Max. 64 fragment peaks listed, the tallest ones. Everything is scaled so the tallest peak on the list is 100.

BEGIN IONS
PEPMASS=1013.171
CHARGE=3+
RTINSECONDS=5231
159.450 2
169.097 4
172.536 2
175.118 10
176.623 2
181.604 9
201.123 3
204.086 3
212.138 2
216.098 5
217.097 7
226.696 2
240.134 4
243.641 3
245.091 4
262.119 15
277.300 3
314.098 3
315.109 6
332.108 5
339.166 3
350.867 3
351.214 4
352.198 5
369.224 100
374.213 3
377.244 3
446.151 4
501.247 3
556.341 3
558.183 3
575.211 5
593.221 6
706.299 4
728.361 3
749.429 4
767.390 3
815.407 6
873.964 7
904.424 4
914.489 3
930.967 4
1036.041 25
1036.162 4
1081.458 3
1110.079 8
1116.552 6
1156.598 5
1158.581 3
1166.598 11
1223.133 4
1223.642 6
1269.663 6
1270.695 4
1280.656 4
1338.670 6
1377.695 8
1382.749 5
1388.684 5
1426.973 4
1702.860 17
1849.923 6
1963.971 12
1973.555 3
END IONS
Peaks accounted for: 175.118: y1; 369.224: y3; 815.407: y7; 1116.552: y10; 930.967: y16(2+); 1036.041: y18(2+); 1166.598: y20(2+); 1223.133: y21(2+); 1280.656: y22(2+); 1388.684: y24(2+); 262.119: b2; 593.221: b5; 706.299: b6; 351.214: y3-H2O; 352.198: y3-NH3; 245.091: b2-NH3; 575.211: b5-H2O; 216.098: int. NT; 314.098: int. TDD-H2O; 332.108: int. TDD; 446.151: int. NTDD; 1223.642: y21(2+) iso1
Candidates: {"FNTDDINFPIDNLRFVGLMSMIDPPR": 0.90}
Formula: C136H209N35O40S2 | Calculated mass: 3036.4837 Da | Neutral mass: 3036.491 Da

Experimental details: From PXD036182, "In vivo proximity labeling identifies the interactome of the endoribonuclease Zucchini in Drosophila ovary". Source species: Drosophila melanogaster. The sample: material: ovary; genotype: transgenic Zucchini-TurboID; treatment: bait: Zucchini-TurboID; extract: streptavidin-enriched biotinylated peptides. Proteolysis was carried out with trypsin. Fragment spectra were generated by HCD and measured on Orbitrap Eclipse.